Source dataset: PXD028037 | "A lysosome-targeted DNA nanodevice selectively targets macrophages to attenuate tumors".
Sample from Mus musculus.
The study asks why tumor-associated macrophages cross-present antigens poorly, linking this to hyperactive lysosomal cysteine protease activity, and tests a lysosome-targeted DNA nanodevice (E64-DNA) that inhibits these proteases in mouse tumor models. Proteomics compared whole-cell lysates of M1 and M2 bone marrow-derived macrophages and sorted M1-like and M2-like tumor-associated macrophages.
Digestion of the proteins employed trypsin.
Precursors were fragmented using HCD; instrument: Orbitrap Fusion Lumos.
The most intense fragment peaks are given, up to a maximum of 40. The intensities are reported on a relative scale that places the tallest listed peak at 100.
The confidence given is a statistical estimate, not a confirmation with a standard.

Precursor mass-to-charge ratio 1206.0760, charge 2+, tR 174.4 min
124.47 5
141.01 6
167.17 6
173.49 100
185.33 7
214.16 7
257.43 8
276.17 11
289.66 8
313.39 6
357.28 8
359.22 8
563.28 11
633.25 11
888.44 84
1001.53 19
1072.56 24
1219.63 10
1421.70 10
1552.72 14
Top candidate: VDGETMIIMDSFALPVEGTETR
Confidence: fairly high, 90%
Modifications: none
Monoisotopic mass: 2410.1396 Da
Bond coverage: 9 of 21
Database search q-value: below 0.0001
Protein's organism: Mus musculus
Identified fragments:
mz,ion
276.17,y(2)
563.28,y(5)
633.25,b(6)
888.44,y(8)
1001.53,y(9)
1072.56,y(10)
1219.63,y(11)
1421.70,y(13)
1552.72,y(14)